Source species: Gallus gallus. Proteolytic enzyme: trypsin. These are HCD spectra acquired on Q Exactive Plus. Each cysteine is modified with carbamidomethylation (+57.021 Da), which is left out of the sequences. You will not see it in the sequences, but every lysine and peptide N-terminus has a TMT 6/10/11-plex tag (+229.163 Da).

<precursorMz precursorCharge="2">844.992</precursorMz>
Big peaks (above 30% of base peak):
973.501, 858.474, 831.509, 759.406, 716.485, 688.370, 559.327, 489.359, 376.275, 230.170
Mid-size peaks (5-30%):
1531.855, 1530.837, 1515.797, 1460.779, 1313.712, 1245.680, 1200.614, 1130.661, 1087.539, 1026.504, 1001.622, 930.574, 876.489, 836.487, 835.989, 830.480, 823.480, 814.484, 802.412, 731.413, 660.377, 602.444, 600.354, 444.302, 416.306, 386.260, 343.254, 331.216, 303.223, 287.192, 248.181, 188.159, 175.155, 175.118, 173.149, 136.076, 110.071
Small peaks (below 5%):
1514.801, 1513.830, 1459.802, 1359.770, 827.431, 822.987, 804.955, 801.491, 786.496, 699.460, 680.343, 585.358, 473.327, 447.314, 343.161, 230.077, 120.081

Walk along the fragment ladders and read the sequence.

The neutral mass calculated from the precursor m/z 844.992 and charge 2+ is 1687.969 Da.

y ions read from the C-terminal end; the starting point is water plus a proton (19.018):
y1 376.275: +357.257 = K(+229.16)
y2 489.359: +113.084 = L/I
y3 602.444: +113.085 = L/I
y4 716.485: +114.041 = N
y5 831.509: +115.024 = maybe D
y6 930.574: +99.065 = V
y7 1001.622: +71.048 = A
y8 1130.661: +129.039 = E
y9 1245.680: +115.019 = D
MH+ exceeds the last y ion by 443.30, corresponding to a gap consistent with L/I + T, after taking off the terminal +229.16

The b series is read from the N-terminus and starts from a proton (1.007):
b1 331.216: +330.209 = T with the terminal +229.16
b2 444.302: +113.086 = L/I
b3 559.327: +115.025 = D
b4 688.370: +129.043 = E
b5 759.406: +71.036 = A
b6 858.474: +99.068 = V
b7 973.501: +115.027 = maybe D
b8 1087.539: +114.038 = N
b10 1313.712: +226.173 = maybe L/I + L/I
(MH+ - H2O) less the final b ion: 357.25 = K(+229.16)

Combined: TLDEAV<115.027>NLLK. These steps give only the mass of each gap. L stands for leucine or isoleucine, which have the same mass.

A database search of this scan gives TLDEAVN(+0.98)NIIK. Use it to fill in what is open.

115.027: N(+0.98), 115.027 by calculation
The whole peptide comes to 1687.976 Da, against 1687.969 measured.

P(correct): 99%
Marked peaks: internal-N(+0.98)N 230.077 | whole tag 230.170 | a1 303.223 | b1 331.216 | internal-N(+0.98)NI 343.161 | y1 376.275 | a2 416.306 | b2 444.302 | y2 489.359 | b3 559.327 | y3 602.444 | a4 660.377 | b4 688.370 | y4-NH3 699.460 | y4 716.485 | a5 731.413 | b5 759.406 | y5-NH3 814.484 | a6 830.480 | y5 831.509 | prec-H2O 2+ 835.989 | prec-NH3 2+ 836.487 | b6 858.474 | y6 930.574 | b7 973.501 | y7 1001.622 | b8 1087.539 | y8 1130.661 | y9 1245.680 | b10 1313.712